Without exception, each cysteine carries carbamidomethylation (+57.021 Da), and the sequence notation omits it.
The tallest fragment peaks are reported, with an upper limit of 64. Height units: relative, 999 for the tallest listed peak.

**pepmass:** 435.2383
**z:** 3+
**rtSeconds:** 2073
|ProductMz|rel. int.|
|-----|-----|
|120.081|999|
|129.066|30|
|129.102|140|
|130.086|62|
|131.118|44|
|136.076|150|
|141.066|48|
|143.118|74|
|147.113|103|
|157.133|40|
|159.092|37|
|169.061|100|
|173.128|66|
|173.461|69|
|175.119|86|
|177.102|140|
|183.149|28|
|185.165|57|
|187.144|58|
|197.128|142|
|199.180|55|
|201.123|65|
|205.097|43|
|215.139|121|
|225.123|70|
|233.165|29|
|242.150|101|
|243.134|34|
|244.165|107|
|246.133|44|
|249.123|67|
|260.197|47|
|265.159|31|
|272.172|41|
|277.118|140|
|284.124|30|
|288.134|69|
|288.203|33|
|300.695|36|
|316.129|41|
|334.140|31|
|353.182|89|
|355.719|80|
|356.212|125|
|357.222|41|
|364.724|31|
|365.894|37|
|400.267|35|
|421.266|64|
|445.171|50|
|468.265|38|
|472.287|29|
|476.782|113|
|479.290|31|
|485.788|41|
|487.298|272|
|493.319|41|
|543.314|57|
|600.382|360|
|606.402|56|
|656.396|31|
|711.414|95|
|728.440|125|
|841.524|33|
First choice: EGFELQLSRPK - 99%
Modified residues: none | Matched intensity: 70% | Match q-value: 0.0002
Ion assignments:
120.08 F immonium
129.10 y1-H2O+
130.09 y1-NH3+
147.11 y1+
169.06 b2-H2O+
173.13 int. LS-CO
177.10 int. GF-CO
201.12 int. LS
205.10 int. GF
215.14 int. EL-CO
225.12 int. EL-H2O
242.15 int. LQ
243.13 int. EL
244.17 y2+
249.12 int. FE-CO
277.12 int. FE
300.70 y5++
316.13 b3-H2O+
334.14 b3+
355.72 y6-H2O++
356.21 y6-NH3++
357.22 int. LSR
364.72 y6++
400.27 y3+
421.27 y7++
445.17 b4-H2O+
476.78 y8-H2O++
485.79 y8++
487.30 y4+
600.38 y5+
711.41 y6-NH3+
728.44 y6+
841.52 y7+

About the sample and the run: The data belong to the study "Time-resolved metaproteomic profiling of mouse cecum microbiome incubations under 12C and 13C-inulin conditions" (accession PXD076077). Digest: trypsin. Spectra from Orbitrap Fusion, fragmentation method HCD.